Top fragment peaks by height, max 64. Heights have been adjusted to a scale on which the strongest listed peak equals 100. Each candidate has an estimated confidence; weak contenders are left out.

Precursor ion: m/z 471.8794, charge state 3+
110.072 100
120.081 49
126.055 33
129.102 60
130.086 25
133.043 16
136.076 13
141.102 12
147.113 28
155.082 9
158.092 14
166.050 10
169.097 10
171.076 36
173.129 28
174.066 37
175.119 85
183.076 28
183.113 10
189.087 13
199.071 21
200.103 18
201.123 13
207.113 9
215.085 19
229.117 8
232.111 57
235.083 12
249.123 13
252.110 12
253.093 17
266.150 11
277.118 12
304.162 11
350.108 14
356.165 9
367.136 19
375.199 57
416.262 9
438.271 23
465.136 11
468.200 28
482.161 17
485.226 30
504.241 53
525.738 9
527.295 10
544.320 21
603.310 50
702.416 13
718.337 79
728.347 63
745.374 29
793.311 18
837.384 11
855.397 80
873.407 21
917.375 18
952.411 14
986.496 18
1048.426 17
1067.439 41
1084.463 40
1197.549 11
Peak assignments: 175.12 (y1 +R) | 304.16 (y2 +E) | 375.20 (y3 +A) | 504.24 (y4 +E) | 603.31 (y5 +V) | 718.34 (y6 +D) | 855.40 (y7 +H) | 485.23 (y8++ +N) | 1084.46 (y9 +D) | 1197.55 (y10 +L) | 158.09 (y1-NH3) | 837.38 (y7-H2O) | 952.41 (y8-NH3) | 1067.44 (y9-NH3) | 199.07 (b2-H2O) | 793.31 (b7-H2O) | 189.09 (a2) | 173.13 (internal SL-CO) | 183.11 (internal SL-H2O) | 201.12 (internal SL) | 229.12 (internal LD) | 252.11 (internal NH) | 253.09 (internal HD) | 367.14 (internal DNH) | 482.16 (internal DNHD) | 110.07 (imm. H)
Best hit: ESLDNHDVEAER
ID confidence: 99%
Not ruled out: none
Modifications: none; Formula: C56H88N18O25; Theoretical neutral mass: 1412.6168 Da; Error: -0.3 ppm; Explained intensity: 51%; Bonds covered: 10 of 11; Precursor neutral mass: 1412.616 Da; Stretches of unproven order: E1-S2

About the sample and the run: Organisms in this study: Spodoptera frugiperda and Trichoplusia ni. Sample conditions: strain: Sf21; material: cells; extract: tryptic peptides, high pH reversed-phase prefractionated; method: MaxQuant Andromeda peak list, HCD FTMS. The digestion used trypsin. Fragment peaks have been charge-reduced to 1+ wherever their charge could be determined.